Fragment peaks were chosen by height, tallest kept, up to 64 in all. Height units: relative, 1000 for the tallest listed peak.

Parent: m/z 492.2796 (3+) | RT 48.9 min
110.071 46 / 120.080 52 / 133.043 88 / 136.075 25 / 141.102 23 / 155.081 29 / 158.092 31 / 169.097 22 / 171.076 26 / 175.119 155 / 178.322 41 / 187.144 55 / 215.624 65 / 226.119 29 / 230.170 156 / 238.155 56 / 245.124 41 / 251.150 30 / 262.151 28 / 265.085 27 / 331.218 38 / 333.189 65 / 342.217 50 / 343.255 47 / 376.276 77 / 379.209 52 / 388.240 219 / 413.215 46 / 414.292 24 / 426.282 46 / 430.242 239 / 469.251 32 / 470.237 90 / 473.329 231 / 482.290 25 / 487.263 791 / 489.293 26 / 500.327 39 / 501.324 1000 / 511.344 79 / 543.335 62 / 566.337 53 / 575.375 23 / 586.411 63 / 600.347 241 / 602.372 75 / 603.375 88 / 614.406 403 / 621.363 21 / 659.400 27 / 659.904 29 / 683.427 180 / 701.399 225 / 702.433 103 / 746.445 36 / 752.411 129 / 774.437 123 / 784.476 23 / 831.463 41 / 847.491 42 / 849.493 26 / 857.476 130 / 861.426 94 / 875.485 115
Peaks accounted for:
133.043  C(cam) immonium
141.102  internal PA-CO
155.081  internal GP
158.092  y1-NH3
169.097  internal PA
175.119  y1
215.624  y4++
226.119  internal GPA
230.170  whole tag
245.124  y2-NH3
262.151  y2
331.218  b1
333.189  y3
388.240  b2
413.215  y4-NH3
430.242  y4
469.251  y5-H2O
470.237  y5-NH3
473.329  a3
487.263  y5
501.324  b3
586.411  a4
600.347  y6
614.406  b4
701.399  y7
746.445  a5
774.437  b5
847.491  a6
857.476  b6-H2O
861.426  y8
875.485  b6
Best hit: (tmt)-TGIIC(cam)TIGPASR
Confidence in the match: 0.99
Alternative assignments: none
Modified residues: a TMT 6/10/11-plex tag on the N-terminus and carbamidomethylation on C5 | Chemical formula: C60[13C]4H112N17[15N]O19S | Theoretical neutral mass: 1473.8176 Da | Bond coverage: 11 of 11 | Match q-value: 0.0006 | Protein match: Pyruvate kinase PKM (PKM, P14618) | Position in protein: 45-56 | Termini: one end was not made by the enzyme | Residues whose order the peaks leave open: none

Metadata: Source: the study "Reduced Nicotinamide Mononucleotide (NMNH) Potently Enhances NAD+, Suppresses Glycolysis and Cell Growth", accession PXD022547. The material is from Homo sapiens. Conditions of this sample: material: cultured cells. Proteolytic enzyme: trypsin. Measured on Orbitrap Fusion Lumos (HCD).